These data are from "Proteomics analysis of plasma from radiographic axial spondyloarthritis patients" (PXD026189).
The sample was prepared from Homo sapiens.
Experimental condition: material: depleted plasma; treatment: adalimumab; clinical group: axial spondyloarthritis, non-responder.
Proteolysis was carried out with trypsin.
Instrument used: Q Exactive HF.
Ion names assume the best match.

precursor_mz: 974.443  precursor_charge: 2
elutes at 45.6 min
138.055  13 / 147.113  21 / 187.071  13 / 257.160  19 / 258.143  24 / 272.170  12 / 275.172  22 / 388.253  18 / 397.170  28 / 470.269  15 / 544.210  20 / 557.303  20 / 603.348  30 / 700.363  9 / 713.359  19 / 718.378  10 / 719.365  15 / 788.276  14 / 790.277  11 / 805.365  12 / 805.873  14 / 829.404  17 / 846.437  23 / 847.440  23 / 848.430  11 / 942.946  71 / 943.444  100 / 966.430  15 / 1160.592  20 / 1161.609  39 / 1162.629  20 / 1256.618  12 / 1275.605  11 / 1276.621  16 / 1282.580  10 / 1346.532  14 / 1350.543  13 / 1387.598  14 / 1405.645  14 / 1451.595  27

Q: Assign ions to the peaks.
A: 147.11 y1, 257.16 y2-H2O, 258.14 y2-NH3, 275.17 y2, 388.25 y3, 397.17 b4, 544.21 b5, 603.35 y5, 700.36 y6-H2O, 718.38 y6, 788.28 b7, 829.40 y7-NH3, 846.44 y7, 847.44 y7+i, 1160.59 y9

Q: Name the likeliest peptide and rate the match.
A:
  [-17.0265]-QVEGM[+15.9949]EDWKQDSQLQK, 99%

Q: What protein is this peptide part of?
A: Zinc-alpha-2-glycoprotein (AZGP1, P25311), residues 76 to 91.

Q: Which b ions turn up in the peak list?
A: b4, b5 and b7.